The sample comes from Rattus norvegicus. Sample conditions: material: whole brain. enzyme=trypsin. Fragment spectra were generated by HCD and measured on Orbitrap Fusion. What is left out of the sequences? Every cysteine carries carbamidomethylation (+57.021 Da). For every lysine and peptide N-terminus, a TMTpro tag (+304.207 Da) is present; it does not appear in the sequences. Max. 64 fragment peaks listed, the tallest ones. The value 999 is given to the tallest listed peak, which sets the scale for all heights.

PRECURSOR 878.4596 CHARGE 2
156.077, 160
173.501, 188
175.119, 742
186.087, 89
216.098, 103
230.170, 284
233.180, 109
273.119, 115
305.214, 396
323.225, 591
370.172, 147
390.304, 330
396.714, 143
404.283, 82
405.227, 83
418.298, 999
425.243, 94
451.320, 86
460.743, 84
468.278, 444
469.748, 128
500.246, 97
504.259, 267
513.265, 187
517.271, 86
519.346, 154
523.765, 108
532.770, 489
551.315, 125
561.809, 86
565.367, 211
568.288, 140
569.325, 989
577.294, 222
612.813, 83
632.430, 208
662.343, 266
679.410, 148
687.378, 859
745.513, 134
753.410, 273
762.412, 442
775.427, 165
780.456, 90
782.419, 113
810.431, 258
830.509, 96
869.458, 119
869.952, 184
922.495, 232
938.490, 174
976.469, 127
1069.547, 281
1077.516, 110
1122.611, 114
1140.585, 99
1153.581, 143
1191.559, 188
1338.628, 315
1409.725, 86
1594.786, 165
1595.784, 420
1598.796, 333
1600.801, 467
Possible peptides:
* LFNTSSDAVNLDR [firm]
Modified residues: only the fixed ones
Formula: C69[13C]7H123N19[15N]2O26
Error: -4.4 ppm
Intensity explained: 36%
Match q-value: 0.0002
From protein: Ubiquitin carboxyl-terminal hydrolase 46 (Usp46, F1M625)
Taxon: Rattus norvegicus
Observed mass: 1754.905 Da
Stretches of unproven order: S5-D7, N10-D12
What each peak is: y1 +R 175.12 | y4 +NLD 517.27 | y6 +AV 687.38 | y9 +SSD 976.47 | y10 +T 1077.52 | y11 +N 1191.56 | y12 +F 1338.63 | b1 +L 418.30 | b2 +F 565.37 | b3 +N 679.41 | b4 +T 780.46 | b7 +SSD 1069.55 | b8 +A 1140.59 | y2-NH3 273.12 | y4-NH3 500.25 | a1 390.30 | precursor-H2O^2+ 869.46 | precursor-NH3^2+ 869.95 | tag ion 305.21